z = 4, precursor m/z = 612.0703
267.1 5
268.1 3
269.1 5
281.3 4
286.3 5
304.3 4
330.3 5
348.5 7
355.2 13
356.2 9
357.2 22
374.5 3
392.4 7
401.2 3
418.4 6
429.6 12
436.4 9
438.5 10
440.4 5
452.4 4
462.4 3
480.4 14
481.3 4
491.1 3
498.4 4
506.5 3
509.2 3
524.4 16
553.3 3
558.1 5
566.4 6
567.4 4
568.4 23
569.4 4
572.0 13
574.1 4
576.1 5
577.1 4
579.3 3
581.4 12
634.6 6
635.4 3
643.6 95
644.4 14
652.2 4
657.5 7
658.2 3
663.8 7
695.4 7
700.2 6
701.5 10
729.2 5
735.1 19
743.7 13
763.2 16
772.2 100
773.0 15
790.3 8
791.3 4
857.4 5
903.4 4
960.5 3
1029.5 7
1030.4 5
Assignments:
m/z 429.6: y12 3+
m/z 524.4: b11 2+
m/z 568.4: b6-H2O
m/z 569.4: b6-H2O 13C
m/z 572.0: b12-H2O 2+ or y17 3+
m/z 643.6: y12 2+
m/z 701.5: y6-H2O or y20 3+
m/z 735.1: y21 3+ or y14-NH3 2+
m/z 743.7: y14 2+
m/z 772.2: y15 2+ or b16 2+
m/z 960.5: b10
m/z 1029.5: b11-H2O
Match: DGATLQM(+15.99)GIGSIPDAVLAALHNHK, probable, 90%
Molecular formula: C105H173N31O34S
Theoretical neutral mass: 2444.2482 Da
Error: +1.6 ppm
Share of listed intensity explained: 49%
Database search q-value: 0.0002
Species: Drosophila melanogaster
Precursor neutral mass: 2444.252 Da
Residues the ladder does not order: D1-G10, P13-K24

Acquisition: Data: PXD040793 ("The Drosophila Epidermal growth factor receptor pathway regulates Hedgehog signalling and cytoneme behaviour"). The analysed material came from Drosophila melanogaster. The sample: material: whole larvae; genotype: act-Gal4, Gal80ts > UAS-Ihog-RFP; treatment: RFP-Trap pull-down of Ihog-RFP; time: 18 h transgene expression; extract: RFP-Trap immunoprecipitate. Proteins were subjected to digestion with trypsin. Instrument and fragmentation method: LTQ Orbitrap Velos, CID. Fragment m/z values are accurate only to about 0.5.